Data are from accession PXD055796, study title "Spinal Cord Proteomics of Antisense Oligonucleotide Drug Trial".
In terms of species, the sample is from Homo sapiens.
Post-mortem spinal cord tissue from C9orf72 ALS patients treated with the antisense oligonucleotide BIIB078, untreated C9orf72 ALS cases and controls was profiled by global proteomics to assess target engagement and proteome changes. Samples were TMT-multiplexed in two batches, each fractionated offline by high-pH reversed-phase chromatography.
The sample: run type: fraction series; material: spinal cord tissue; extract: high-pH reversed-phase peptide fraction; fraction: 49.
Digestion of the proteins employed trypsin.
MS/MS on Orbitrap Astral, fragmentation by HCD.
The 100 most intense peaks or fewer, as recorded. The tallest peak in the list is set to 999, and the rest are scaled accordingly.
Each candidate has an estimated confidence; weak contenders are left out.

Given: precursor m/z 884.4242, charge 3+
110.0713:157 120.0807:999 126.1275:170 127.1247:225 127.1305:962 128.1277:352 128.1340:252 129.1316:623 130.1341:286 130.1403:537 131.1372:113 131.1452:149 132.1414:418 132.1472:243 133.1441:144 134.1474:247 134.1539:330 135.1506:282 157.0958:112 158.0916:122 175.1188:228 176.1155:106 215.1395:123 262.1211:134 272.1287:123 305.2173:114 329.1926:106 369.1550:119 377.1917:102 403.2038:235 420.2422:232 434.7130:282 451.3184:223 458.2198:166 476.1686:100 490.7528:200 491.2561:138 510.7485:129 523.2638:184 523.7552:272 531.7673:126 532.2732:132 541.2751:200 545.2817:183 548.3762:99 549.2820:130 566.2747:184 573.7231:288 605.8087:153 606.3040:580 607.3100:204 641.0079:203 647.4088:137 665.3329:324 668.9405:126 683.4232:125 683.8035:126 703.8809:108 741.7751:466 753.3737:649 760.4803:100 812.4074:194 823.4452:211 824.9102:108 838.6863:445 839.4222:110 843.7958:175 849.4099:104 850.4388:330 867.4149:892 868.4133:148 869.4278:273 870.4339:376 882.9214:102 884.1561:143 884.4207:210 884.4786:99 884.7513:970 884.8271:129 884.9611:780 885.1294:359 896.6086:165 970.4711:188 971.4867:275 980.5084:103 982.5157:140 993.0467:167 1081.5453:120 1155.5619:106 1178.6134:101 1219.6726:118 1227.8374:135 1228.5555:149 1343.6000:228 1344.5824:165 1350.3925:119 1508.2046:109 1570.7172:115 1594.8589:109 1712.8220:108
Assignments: F immonium at 120.0807; reporter at 127.1305; b5 at 867.4149; b4 at 753.3737; reporter at 129.1316; b3 at 606.3040; reporter at 130.1403; reporter at 132.1414; reporter at 128.1277; reporter at 134.1539; y6 at 665.3329; reporter at 130.1341; reporter at 135.1506; y8 at 869.4278; reporter at 128.1340; reporter at 134.1474; reporter at 132.1472; y4 at 403.2038; b1 at 420.2422; y1 at 175.1188; y12 at 1343.6000; reporter at 127.1247; parent^3 at 884.4207; b3 iso1 at 607.3100; y7 at 812.4074; y9 at 970.4711; y5 at 566.2747; reporter at 126.1275; y11 at 1228.5555; reporter at 131.1452; b5 iso1 at 868.4133; reporter at 133.1441; b2 at 549.2820; y1-NH3 at 158.0916; b7 at 1081.5453; y15 at 1570.7172; reporter at 131.1372; a5 at 839.4222; b5-H2O at 849.4099; b6 at 980.5084
Proposed peptide: [TMTpro]-DEGFNITAGVDEETGFVYGGNR [secure, 99%]
PTMs: a TMTpro tag on the N-terminus | Chemical formula: C109[13C]7H172N28[15N]2O41 | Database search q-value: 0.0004 | Protein: Glycogen debranching enzyme (AGL, P35573) | Order not fixed by the main ion series: A8-V10, G19-N21